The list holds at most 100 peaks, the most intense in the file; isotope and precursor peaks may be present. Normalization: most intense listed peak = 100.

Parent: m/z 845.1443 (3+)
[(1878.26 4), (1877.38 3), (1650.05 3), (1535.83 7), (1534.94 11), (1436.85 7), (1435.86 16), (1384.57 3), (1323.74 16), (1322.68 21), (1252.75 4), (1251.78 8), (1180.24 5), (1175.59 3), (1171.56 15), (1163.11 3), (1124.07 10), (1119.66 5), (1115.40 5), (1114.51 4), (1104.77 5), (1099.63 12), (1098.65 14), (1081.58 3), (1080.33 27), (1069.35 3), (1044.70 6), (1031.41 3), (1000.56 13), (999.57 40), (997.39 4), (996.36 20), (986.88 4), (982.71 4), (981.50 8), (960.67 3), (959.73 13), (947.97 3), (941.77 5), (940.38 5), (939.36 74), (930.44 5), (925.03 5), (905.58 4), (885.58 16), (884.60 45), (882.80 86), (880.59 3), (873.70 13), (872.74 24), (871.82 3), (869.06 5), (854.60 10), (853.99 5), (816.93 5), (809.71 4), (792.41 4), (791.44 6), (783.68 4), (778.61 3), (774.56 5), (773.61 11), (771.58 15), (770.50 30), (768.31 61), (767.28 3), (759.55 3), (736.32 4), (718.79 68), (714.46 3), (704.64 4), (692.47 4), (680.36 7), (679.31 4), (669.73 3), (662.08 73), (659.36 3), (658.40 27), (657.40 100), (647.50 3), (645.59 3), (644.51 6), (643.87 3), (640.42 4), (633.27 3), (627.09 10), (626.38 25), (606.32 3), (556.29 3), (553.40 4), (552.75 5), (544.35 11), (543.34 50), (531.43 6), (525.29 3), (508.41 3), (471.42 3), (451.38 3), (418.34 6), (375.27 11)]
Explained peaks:
y3	375.27
b1	418.34
b2	531.43
y5	543.34
y5 13C	544.35
y12^2	606.32
b8^2 or b3-18	626.38
y6-17	640.42
b3	644.51
b3 13C	645.59
y6	657.40
y6 13C	658.40
b9^2	662.08
b10^2	718.79
b11^2	768.31
y7	770.50
y7 13C	771.58
b4	773.61
b4 13C	774.56
b13^2	853.99
b5 or y17-17^2	872.74
b14^2	882.80
y9	884.60
y9 13C	885.58
b15^2	939.36
b6	959.73
b6 13C	960.67
b16^2	996.36
y10	999.57
y10 13C	1000.56
b17^2	1044.70
b18^2	1080.33
y11-17	1081.58
y11	1098.65
y11 13C	1099.63
b7-18	1104.77
b19^2	1124.07
b20^2	1180.24
b8	1251.78
b8 13C	1252.75
b9	1322.68
b9 13C	1323.74
b10	1435.86
b10 13C	1436.85
b11	1534.94
b11 13C	1535.83
b12	1650.05
Candidate sequences:
#1 [+304.2054]-LLLEVSYEAIVDGGINPASLR	99%
Modified residues: an iTRAQ 8-plex tag on the N-terminus; Formula: C107[13C]7H189N28[15N]O35; Theoretical neutral mass: 2532.4106 Da; Matched intensity: 81%; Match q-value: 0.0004; Source protein: Fatty acid synthase (Fasn, P12785); Order taken from the database: V5-S6, Y7-E8

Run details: The material is from Rattus rattus. Recorded for this sample: material: INS-1E insulinoma cells; strain: INS-1E. The protease here was trypsin. MS instrument: LTQ Orbitrap Velos | fragmentation: CID. The fragment scans are low resolution (about ±0.5 m/z).